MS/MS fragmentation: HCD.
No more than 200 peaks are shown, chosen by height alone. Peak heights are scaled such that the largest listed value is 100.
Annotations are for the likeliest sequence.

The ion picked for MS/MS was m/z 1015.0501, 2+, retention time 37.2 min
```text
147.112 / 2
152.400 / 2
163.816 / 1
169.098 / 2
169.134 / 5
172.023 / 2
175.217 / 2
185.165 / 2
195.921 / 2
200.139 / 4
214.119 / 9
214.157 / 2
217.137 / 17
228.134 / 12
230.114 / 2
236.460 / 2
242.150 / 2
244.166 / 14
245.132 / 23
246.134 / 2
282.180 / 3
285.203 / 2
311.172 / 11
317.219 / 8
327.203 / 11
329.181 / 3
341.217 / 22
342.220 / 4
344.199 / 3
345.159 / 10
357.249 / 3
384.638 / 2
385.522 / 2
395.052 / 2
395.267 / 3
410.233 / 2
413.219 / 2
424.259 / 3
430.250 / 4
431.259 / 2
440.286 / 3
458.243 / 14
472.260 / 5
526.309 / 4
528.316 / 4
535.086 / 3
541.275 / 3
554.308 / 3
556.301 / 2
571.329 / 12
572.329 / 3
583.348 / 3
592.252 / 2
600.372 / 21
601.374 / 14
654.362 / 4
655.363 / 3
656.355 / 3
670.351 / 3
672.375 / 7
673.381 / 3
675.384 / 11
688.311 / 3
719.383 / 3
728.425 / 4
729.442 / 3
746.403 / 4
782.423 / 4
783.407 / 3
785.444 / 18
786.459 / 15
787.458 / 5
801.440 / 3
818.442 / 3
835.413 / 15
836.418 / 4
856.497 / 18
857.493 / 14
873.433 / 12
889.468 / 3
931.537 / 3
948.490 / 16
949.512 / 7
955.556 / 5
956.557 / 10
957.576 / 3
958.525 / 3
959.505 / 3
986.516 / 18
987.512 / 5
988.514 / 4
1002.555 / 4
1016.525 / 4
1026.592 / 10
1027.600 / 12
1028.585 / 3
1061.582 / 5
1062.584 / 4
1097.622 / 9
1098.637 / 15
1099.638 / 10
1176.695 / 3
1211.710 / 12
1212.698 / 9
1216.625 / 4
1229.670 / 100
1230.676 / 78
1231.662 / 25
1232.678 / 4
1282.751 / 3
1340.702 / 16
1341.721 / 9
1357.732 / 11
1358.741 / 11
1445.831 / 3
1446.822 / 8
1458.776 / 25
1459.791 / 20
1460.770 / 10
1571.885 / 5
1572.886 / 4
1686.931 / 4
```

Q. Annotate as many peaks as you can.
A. 147.112 y1 +K; 244.166 y2 +P; 357.249 y3 +L; 528.316 y5 +GN; 675.384 y6 +F; 835.413 y7 +C[+57.0215]; 948.490 y8 +L; 1061.582 y9 +L; 1229.670 y11 +PA; 1357.732 y12 +Q; 1458.776 y13 +T; 245.132 b2 +LM; 344.199 b3 +V; 458.243 b4 +N; 571.329 b5 +L; 672.375 b6 +T; 1340.702 y12-NH3; 949.512 y17-H2O 2+; 554.308 b5-NH3; 654.362 b6-H2O; 782.423 b7-H2O; 783.407 b7-NH3; 1176.695 b11-H2O; 217.137 a2; 430.250 a4; 169.098 int(PA); 200.139 int(NL-CO); 214.119 int(VN); 228.134 int(NL); 230.114 int(TQ); 282.180 int(PAL); 311.172 int(NLT-H2O); 327.203 int(VNL); 329.181 int(NLT); 345.159 int(MVN); 395.267 int(PALL); 246.134 b2 iso1; 572.329 b5 iso1; 655.363 b6-H2O iso1; 673.381 b6 iso1; 836.418 y7 iso1; 1062.584 y9 iso1; 1230.676 y11 iso1; 1358.741 y12 iso1; 1459.791 y13 iso1

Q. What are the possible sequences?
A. LMVNLTQPALLC[+57.0215]FGNLPK (99%)

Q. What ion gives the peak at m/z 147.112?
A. The signal at m/z 147.112 is annotated y1: the last residue (K), charge 1+.

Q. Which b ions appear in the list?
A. b2, b3, b4, b5 and b6.